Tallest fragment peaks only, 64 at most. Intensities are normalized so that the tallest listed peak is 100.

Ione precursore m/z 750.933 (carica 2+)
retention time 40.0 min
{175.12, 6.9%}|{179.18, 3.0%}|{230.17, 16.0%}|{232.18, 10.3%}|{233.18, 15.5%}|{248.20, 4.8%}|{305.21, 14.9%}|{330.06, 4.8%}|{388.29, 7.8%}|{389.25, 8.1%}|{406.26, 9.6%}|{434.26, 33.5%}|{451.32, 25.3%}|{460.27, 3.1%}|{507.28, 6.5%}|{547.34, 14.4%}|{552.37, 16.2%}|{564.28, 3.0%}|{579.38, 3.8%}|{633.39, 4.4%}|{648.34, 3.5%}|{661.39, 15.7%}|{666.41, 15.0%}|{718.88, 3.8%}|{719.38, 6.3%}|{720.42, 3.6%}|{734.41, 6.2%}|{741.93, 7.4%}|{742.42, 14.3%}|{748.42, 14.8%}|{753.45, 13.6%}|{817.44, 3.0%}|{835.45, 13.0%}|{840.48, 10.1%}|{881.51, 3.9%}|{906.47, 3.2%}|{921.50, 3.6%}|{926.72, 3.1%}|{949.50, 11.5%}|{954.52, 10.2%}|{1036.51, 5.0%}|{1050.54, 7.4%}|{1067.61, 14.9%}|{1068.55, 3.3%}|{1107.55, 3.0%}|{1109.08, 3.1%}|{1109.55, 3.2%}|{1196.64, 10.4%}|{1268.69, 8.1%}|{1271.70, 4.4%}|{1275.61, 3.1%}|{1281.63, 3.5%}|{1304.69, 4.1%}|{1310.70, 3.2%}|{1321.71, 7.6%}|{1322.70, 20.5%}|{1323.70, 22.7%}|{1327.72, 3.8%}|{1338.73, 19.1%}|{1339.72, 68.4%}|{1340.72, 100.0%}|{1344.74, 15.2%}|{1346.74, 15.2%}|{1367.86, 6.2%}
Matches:
1. (+304.21)-ELNSSNTK(+304.21) 99%
Elemental formula: C51[13C]14H111N13[15N]4O22
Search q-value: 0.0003
Protein's organism: Mus musculus
Neutral mass: 1499.851 Da
Fragment assignments:
m/z 451.32: y_1
m/z 552.37: y_2
m/z 666.41: y_3
m/z 753.45: y_4
m/z 840.48: y_5
m/z 954.52: y_6
m/z 1067.61: y_7
m/z 434.26: b_1
m/z 547.34: b_2
m/z 661.39: b_3
m/z 748.42: b_4
m/z 835.45: b_5
m/z 949.50: b_6
m/z 1050.54: b_7
m/z 817.44: b_5-H2O
m/z 406.26: a_1
m/z 633.39: a_3
m/z 720.42: a_4
m/z 921.50: a_6
m/z 741.93: precursor-H2O 2+
m/z 742.42: precursor-NH3 2+
m/z 305.21: cleaved tag

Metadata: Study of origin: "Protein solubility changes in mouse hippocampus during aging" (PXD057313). This sample is of Mus musculus origin. The sample: run type: fraction series; material: hippocampus; fraction: 40. The protein sample was treated with trypsin for digestion. For these measurements the instrument was Orbitrap Exploris 480 and fragmentation was done by HCD.